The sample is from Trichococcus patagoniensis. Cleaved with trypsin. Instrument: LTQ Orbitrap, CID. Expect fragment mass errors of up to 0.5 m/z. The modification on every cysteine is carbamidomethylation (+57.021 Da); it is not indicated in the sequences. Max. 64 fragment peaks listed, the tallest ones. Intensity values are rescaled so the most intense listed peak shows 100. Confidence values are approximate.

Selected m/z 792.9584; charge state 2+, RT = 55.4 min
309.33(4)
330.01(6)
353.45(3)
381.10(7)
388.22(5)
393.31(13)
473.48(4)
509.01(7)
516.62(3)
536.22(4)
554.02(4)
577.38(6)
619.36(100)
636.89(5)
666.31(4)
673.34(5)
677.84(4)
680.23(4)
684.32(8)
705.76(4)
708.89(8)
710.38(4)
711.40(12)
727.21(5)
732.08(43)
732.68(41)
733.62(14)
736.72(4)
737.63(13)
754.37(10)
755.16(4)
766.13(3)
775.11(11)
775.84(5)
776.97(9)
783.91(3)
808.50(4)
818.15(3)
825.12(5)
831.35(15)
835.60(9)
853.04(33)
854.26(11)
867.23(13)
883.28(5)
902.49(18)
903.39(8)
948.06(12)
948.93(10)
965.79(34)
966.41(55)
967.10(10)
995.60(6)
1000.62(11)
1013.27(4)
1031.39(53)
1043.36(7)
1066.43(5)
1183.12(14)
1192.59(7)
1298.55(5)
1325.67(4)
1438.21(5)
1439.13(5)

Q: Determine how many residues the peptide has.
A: 15 amino acid residues.

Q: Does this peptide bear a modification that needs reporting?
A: Nope.

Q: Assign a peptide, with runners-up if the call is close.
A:
* GVLNGIEAVLPEFVK | 99%

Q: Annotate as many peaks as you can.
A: 393.31 = y3+ | 619.36 = y5+ | 732.08 = y6+ | 831.35 = y7+ | 902.49 = y8+ | 1031.39 = y9+ | 754.37 = b8+ | 966.41 = b10+ | 1192.59 = b12+ | 1298.55 = y12-NH3+ | 536.22 = b6-H2O+ | 666.31 = b7-NH3+ | 783.91 = p-H2O++ | 903.39 = y8+ 13C

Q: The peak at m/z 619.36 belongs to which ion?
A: At m/z 619.36 the ion is y5+, which denotes the last 5 residues (PEFVK), charge 1+.

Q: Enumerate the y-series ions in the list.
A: y3, y5, y6, y7, y8 and y9.

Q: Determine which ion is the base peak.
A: Identity of m/z 619.36: y5+ - the last 5 residues (PEFVK), charge 1+.

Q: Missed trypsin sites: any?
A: No site was missed.